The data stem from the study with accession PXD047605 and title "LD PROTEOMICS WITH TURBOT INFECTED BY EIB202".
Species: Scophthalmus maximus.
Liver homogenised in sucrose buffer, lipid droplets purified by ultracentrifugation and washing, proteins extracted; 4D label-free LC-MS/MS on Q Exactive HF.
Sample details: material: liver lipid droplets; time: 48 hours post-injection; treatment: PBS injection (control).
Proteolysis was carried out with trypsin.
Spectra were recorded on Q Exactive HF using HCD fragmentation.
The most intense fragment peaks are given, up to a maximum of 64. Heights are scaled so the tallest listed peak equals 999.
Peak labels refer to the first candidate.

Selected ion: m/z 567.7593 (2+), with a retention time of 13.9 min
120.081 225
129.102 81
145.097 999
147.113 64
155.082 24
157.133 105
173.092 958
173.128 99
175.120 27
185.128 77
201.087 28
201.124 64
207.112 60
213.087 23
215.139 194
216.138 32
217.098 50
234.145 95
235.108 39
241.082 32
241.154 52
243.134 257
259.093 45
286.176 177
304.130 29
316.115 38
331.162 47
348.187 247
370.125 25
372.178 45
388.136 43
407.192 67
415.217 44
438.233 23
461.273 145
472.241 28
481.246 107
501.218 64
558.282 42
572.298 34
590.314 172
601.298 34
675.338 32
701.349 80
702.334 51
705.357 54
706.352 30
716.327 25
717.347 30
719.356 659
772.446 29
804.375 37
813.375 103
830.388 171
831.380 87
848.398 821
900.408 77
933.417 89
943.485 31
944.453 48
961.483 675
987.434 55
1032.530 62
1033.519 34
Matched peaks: 147.113 y(1) +K, 438.233 y(3) +YQ, 601.298 y(4) +Y, 716.327 y(5) +D, 813.375 y(6) +P, 407.192 y(6)²⁺, 900.408 y(7) +S, 987.434 y(8) +S, 235.108 b(2) +FS, 129.102 y(1)-H2O, 217.098 b(2)-H2O, 304.130 b(3)-H2O, 207.112 a(2), 120.081 imm(F)
Top hit: FSSPDYYQK
Posterior probability: 90%
Chemical formula: C53H71N11O17 | Mass error: +1.0 ppm | Intensity explained: 11% | Cleavages seen: 7 of 8 | Precursor neutral mass: 1133.504 Da
Apparently also in the isolation window: TALEEEINSK/2 at m/z 567.29, with 173.092 b(2), 234.145 y(2), 286.176 b(3), 348.187 y(3), 415.217 b(4), 461.273 y(4), 590.314 y(5), 719.356 y(6), 848.398 y(7), 961.483 y(8)